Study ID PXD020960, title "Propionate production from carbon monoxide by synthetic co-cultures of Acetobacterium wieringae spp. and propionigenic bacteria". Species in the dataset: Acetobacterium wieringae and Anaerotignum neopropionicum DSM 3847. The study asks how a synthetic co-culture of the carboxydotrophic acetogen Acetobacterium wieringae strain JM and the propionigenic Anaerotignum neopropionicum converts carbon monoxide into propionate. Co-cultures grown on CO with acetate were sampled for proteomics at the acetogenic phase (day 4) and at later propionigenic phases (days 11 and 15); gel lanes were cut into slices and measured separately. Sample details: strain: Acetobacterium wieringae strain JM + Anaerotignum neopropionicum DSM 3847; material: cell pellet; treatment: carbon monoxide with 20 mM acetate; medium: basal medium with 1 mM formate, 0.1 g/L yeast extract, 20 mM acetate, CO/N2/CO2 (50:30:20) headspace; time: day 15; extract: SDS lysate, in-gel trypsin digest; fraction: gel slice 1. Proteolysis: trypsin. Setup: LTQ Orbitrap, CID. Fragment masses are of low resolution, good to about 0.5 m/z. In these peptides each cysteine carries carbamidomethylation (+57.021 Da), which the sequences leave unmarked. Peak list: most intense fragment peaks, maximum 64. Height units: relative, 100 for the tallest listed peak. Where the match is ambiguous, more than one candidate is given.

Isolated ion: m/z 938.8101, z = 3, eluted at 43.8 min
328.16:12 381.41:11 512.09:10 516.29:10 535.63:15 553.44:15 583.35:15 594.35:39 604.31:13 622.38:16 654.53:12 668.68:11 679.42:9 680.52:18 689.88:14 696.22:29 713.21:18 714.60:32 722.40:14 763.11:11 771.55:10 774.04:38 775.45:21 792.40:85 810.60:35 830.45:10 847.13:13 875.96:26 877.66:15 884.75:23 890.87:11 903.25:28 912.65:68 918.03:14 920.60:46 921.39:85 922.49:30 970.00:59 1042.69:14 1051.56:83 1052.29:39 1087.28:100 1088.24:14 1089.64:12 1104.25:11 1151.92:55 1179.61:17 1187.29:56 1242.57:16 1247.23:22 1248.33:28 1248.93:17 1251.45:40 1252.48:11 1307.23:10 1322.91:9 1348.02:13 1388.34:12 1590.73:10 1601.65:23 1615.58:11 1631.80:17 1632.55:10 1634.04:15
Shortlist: {"ALQEAEAYDGPSLIIAYAPCINHGIK": 0.90}
Precursor error: +0.9 ppm
Cleavages seen: 10 of 25
Source protein: Pyruvate:ferredoxin oxidoreductase (nifJ, A0A1F2PLS7)
Location: 1056-1081
Taxon: Acetobacterium wieringae
Order not shown by the fragments: A1-L2, G10-S12, A16-K26
Fragment assignments:
- 1087.28: y20++
- 792.40: y14++
- 1051.56: y19++
- 912.65: y17++
- 970.00: y18++
- 1187.29: y22++
- 1151.92: y21++
- 920.60: y8-H2O+
- 1251.45: y23++
- 696.22: b7-NH3+
- 713.21: b7+
- 622.38: y11++
- 877.66: y24+++
- 1042.69: y19-H2O++